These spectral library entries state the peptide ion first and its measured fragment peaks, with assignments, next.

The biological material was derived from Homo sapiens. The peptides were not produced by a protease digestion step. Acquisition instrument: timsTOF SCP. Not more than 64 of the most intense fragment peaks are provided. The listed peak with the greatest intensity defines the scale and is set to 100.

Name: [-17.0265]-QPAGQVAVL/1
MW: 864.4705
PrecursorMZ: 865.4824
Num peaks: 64
252.137 2 a3
257.126 4 int(AGQ)
337.148 3 b4
351.210 2
354.180 15 int(PAGQ)
358.202 4
385.142 2
397.200 2
398.136 2
411.243 2
428.269 3
430.275 3
437.212 2 a5
455.217 3
457.246 2
465.211 72 b5
479.229 3
507.220 4
510.290 2
518.270 2
519.258 6
525.213 2
526.295 3
528.268 2
536.284 24 a6
547.249 6 b6-NH3
549.272 2
554.286 3
564.278 100 b6
567.211 3
575.290 2
589.336 3
608.310 3
618.305 3
619.332 4
635.316 74 b7
639.340 2
641.333 2
663.205 2
664.313 3
666.362 2
683.329 3
707.415 4
717.356 3 b8-NH3
726.364 2
733.297 5
733.382 5
734.385 13 b8
738.405 4
751.438 3
754.395 2
774.434 3
782.222 2
786.478 2
803.442 2
820.444 2
821.315 2
823.400 2
829.432 6
836.433 5
846.345 6
847.426 5
848.386 18
867.185 2
Conf.: 98%